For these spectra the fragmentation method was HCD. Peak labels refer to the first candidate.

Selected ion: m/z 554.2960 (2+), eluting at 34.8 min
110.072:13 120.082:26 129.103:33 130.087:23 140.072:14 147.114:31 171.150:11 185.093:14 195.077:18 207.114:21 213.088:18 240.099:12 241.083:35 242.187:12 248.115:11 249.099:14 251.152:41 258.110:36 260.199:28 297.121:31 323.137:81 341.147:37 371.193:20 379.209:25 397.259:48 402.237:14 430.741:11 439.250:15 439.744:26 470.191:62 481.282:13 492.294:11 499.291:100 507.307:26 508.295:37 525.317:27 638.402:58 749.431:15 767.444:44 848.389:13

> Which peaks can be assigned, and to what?
147.114 (y(1) +K) | 260.199 (y(2) +L) | 397.259 (y(3) +H) | 525.317 (y(4) +Q) | 638.402 (y(5) +L) | 767.444 (y(6) +E) | 213.088 (b(2) +(pyro)-QT) | 341.147 (b(3) +Q) | 470.191 (b(4) +E) | 848.389 (b(7) +LQH) | 129.103 (y(1)-H2O) | 130.087 (y(1)-NH3) | 242.187 (y(2)-H2O) | 507.307 (y(4)-H2O) | 508.295 (y(4)-NH3) | 749.431 (y(6)-H2O) | 439.250 (y(7)-H2O^2+) | 439.744 (y(7)-NH3^2+) | 195.077 (b(2)-H2O) | 323.137 (b(3)-H2O) | 185.093 (a(2)) | 240.099 (int(QE-H2O)) | 251.152 (int(HL)) | 258.110 (int(QE)) | 371.193 (int(QEL)) | 379.209 (int(LQH)) | 492.294 (int(LQHL)) | 110.072 (H immonium)

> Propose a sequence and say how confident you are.
(pyro)-QTQELQHLK 99%

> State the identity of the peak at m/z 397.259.
m/z 397.259 = y(3); the last 3 residues (HLK), charge 1+.